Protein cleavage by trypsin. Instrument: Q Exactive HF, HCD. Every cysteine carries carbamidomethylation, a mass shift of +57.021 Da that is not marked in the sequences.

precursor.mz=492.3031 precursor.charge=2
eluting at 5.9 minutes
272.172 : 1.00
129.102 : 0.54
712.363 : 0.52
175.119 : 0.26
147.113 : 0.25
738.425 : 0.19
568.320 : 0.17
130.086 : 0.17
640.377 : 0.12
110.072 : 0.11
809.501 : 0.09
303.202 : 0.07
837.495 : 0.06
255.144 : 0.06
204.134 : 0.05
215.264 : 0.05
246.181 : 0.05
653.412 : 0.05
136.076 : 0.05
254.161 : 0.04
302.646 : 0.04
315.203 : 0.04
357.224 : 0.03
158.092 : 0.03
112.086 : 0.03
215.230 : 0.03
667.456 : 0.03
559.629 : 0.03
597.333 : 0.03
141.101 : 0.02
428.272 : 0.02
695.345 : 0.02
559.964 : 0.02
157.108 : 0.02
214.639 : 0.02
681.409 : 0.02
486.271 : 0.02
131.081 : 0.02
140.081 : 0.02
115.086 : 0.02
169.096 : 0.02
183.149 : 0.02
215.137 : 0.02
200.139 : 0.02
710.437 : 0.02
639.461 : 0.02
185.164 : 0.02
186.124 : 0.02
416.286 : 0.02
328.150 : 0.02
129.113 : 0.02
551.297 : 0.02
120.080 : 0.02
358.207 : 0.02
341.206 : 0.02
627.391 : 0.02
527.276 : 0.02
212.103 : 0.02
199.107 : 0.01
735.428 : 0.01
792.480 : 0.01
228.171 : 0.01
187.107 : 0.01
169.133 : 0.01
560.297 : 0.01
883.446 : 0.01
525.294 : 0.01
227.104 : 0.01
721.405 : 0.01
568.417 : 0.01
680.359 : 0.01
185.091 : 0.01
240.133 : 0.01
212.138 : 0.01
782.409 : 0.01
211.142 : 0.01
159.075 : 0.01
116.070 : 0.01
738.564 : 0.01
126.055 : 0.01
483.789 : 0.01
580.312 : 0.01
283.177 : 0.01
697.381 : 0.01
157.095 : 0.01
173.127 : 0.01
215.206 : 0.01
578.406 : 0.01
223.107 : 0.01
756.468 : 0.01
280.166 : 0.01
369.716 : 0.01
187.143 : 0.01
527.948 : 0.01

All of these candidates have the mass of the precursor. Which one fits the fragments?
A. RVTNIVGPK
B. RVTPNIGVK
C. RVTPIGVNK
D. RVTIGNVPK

Answer: B

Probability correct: 99%
Identified fragments:
112.086 immonium R-NH3
129.102 y1-H2O
129.113 a1
130.086 y1-NH3
147.113 y1
228.171 y2-H2O
246.181 y2
303.202 y3
341.206 b6^2
357.224 b3
369.716 b7^2
416.286 y4
483.789 precursor-NH3^2
551.297 b5-NH3
568.320 b5
653.412 a6
681.409 b6
721.405 b7-NH3
738.425 b7
809.501 a8
837.495 b8